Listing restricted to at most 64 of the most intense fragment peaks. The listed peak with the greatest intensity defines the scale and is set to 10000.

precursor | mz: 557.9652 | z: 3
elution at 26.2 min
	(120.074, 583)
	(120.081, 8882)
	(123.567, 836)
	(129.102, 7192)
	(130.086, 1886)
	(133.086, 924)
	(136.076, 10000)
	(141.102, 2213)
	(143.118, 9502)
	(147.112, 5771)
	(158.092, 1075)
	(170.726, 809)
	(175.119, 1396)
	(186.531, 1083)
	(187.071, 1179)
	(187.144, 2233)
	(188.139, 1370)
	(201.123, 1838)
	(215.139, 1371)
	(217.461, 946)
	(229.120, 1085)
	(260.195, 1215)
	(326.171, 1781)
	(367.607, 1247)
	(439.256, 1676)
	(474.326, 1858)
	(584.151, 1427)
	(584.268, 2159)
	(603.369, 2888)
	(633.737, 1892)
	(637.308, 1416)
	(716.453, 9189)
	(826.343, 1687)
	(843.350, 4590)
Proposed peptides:
  APSKDDNDILETLLK: confident, 99%
Formula: C72H122N18O27 | Calculated monoisotopic mass: 1670.8727 Da | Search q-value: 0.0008 | Organism: Helicobacter pylori | Precursor neutral mass: 1670.874 Da
Fragment assignments:
129.10,y(1)-H2O
130.09,y(1)-NH3
141.10,a(2)
147.11,y(1)
187.14,y(3)^2
260.20,y(2)
474.33,y(4)
603.37,y(5)
716.45,y(6)
843.35,b(8)

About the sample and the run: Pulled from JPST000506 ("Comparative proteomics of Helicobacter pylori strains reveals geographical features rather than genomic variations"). Conditions of this sample: organism: Helicobacter pylori. Digestion protease: trypsin.